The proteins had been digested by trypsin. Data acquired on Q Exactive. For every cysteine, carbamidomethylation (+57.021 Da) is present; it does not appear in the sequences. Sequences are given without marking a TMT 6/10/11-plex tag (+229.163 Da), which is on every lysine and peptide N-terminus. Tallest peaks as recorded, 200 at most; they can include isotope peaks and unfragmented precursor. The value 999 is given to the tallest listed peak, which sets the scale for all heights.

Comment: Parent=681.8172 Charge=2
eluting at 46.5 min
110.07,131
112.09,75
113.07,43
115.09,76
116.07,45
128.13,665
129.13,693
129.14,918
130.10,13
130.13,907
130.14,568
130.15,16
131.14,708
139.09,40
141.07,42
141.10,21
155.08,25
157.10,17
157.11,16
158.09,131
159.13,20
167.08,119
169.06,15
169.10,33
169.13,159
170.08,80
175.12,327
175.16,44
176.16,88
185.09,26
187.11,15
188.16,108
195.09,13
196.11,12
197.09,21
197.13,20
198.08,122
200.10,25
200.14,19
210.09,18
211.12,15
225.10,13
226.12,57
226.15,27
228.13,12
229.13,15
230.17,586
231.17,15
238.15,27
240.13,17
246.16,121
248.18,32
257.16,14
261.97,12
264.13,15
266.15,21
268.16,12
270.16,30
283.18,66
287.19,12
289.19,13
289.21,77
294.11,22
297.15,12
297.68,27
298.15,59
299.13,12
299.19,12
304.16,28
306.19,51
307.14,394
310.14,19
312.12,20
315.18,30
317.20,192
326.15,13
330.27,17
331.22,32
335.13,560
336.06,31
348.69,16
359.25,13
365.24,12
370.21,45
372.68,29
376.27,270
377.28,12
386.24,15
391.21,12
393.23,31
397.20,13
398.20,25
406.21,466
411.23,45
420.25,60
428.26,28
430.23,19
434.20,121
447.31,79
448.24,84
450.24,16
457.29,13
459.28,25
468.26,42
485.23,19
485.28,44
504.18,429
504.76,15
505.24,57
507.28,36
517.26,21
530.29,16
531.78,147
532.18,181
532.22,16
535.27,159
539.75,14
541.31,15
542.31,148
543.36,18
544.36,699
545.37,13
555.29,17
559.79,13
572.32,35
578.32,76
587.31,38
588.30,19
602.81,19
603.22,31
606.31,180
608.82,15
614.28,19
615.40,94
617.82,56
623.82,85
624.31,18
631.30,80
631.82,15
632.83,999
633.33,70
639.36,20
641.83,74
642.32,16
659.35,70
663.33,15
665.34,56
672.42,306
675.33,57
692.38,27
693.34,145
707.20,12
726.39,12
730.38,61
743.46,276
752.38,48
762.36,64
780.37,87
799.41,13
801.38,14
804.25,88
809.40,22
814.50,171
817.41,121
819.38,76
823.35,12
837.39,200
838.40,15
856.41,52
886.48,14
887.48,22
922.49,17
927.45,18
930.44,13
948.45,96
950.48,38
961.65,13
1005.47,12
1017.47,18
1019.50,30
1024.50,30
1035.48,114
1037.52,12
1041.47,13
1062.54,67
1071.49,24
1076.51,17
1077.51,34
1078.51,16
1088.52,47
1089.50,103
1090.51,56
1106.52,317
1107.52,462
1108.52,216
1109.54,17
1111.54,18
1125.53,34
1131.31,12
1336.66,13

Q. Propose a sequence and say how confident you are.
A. SMSASSGLS[Phospho]AR
Confidence: 0.99

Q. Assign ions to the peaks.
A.
- Imm-R-NH3, 112.09
- tag reporter, 128.13
- tag reporter, 129.13
- tag reporter, 129.14
- tag reporter, 130.13
- tag reporter, 130.14
- tag reporter, 130.15
- tag reporter, 131.14
- y1-H2O, 157.11
- y1-NH3, 158.09
- y1, 175.12
- y2-NH3, 229.13
- intact tag, 230.17
- intact tag+i, 231.17
- y2, 246.16
- a1, 289.21
- y3-H3PO4, 315.18
- b1, 317.20
- a2, 420.25
- y4-H3PO4, 428.26
- b2-H2O, 430.23
- b2, 448.24
- y5-H3PO4, 485.28
- a3, 507.28
- b3-H2O, 517.26
- b3, 535.27
- y6-H3PO4, 572.32
- a4, 578.32
- b4-H2O, 588.30
- b4, 606.31
- p-H3PO4²⁺, 632.83
- p-H3PO4²⁺+i, 633.33
- y7-H3PO4, 659.35
- a5, 665.34
- b5-H2O, 675.33
- b5, 693.34
- y8-H3PO4, 730.38
- a6, 752.38
- b6-H2O, 762.36
- b6, 780.37
- a7, 809.40
- y9-H3PO4, 817.41
- b7-H2O, 819.38
- b7, 837.39
- b7+i, 838.40
- a8, 922.49
- y10-H3PO4, 948.45
- b8, 950.48
- b9-H3PO4, 1019.50

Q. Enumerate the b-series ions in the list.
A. b1, b2, b3, b4, b5, b6, b7 and b8.

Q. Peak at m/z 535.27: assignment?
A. mz=535.27; ion=b3; description=the first 3 residues (SMS), charge 1+

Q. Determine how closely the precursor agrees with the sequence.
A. That is an error of -1.1 ppm, since the calculated m/z is 681.8179.